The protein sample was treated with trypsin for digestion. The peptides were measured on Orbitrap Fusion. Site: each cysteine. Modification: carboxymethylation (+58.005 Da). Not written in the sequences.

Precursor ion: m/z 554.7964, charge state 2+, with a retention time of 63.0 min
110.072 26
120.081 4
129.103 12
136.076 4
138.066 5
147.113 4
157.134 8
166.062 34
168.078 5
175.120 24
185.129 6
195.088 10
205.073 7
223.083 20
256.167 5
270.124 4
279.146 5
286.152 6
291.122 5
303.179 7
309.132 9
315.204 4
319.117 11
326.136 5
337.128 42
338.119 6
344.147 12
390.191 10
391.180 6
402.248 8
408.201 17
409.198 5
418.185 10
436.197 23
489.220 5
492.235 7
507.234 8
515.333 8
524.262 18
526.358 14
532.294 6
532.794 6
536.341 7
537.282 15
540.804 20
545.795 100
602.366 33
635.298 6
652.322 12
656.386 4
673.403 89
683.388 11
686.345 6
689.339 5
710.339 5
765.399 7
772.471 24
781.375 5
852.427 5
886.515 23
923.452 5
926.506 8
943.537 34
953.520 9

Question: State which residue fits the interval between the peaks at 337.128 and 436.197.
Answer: Gap 99.069: valine (V), residue mass 99.068.

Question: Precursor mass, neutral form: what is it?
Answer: From (m/z − 1.00728) × 2 we get 1107.578 Da.

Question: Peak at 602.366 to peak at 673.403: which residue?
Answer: Peak-to-peak difference 71.037; matches alanine (A), residue mass 71.037.

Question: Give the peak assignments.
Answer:
110.072: Imm-H
138.066: a1
166.062: b1
175.120: y1
195.088: a2
205.073: b2-H2O
223.083: b2
286.152: y2-NH3
303.179: y2
309.132: a3
319.117: b3-H2O
337.128: b3
402.248: y3
408.201: a4
418.185: b4-H2O
436.197: b4
489.220: b5-H2O
507.234: b5
515.333: y4
545.795: prec-H2O(2+)
602.366: y5
673.403: y6
689.339: b7-H2O
772.471: y7
886.515: y8
926.506: y9-NH3
943.537: y9

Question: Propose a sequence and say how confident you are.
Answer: [Formyl]-HGNVASLVQR
Confidence: fairly confident, 90%

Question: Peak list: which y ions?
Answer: y1, y2, y3, y4, y5, y6, y7, y8 and y9.

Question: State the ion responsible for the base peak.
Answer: m/z 545.795 is identified as prec-H2O(2+), representing the whole peptide after loss of water.

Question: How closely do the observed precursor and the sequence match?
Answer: Error -0.2 ppm vs. calculated m/z 554.7965.